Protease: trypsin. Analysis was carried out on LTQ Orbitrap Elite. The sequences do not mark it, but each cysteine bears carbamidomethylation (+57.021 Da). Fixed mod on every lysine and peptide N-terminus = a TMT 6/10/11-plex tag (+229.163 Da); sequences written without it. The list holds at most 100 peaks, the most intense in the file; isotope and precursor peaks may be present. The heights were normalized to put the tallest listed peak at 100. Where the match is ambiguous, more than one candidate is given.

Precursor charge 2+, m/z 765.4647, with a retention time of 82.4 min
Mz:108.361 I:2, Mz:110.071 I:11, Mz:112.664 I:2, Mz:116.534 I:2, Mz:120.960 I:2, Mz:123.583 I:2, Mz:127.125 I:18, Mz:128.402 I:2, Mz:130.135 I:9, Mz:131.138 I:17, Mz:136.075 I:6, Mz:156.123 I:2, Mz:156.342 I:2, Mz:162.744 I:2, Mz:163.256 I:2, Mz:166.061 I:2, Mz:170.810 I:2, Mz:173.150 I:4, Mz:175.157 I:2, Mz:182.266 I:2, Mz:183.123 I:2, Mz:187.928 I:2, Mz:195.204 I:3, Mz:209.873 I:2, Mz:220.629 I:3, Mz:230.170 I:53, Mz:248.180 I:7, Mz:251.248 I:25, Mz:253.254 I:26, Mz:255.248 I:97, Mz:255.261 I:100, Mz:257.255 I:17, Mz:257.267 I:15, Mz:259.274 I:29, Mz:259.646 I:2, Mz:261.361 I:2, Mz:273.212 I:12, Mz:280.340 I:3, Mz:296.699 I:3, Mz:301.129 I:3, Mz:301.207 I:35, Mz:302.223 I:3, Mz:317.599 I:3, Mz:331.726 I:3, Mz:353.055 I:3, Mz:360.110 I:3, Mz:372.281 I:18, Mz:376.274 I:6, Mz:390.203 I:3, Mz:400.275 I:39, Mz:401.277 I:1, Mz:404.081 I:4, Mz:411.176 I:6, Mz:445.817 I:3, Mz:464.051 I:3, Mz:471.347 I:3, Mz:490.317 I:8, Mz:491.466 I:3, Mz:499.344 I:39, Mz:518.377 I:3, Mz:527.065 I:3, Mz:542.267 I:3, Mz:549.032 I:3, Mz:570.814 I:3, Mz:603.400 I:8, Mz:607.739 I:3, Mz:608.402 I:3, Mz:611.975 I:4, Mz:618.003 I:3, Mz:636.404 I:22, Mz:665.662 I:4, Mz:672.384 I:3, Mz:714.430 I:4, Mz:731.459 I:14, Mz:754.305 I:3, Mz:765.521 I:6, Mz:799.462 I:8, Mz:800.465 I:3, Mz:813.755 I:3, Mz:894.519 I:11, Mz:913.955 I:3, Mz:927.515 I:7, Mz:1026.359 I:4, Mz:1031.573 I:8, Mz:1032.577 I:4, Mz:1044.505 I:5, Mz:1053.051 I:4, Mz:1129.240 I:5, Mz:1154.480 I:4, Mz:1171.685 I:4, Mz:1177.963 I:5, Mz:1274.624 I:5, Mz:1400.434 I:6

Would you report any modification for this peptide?
Modifications to report: none.

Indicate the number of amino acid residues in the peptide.
It has 9 residues.

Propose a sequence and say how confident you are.
- AVVHYQLNK (prob. 99%)

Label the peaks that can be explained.
110.071 [immonium H] | 127.125 [tag reporter] | 130.135 [tag reporter] | 131.138 [tag reporter] | 136.075 [immonium Y] | 230.170 [whole tag] | 273.212 [a1] | 301.207 [b1] | 372.281 [a2] | 376.274 [y1] | 400.275 [b2] | 401.277 [b2 13C] | 471.347 [a3] | 490.317 [y2] | 499.344 [b3] | 542.267 [int(HYQL)] | 603.400 [y3] | 608.402 [a4] | 636.404 [b4] | 714.430 [y4-NH3] | 731.459 [y4] | 799.462 [b5] | 800.465 [b5 13C] | 894.519 [y5] | 927.515 [b6] | 1031.573 [y6] | 1032.577 [y6 13C]

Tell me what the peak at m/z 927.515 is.
The peak at m/z 927.515 comes from b6, that is, the first 6 residues (AVVHYQ), charge 1+.

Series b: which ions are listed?
b1, b2, b3, b4, b5 and b6.

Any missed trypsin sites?
No site was missed.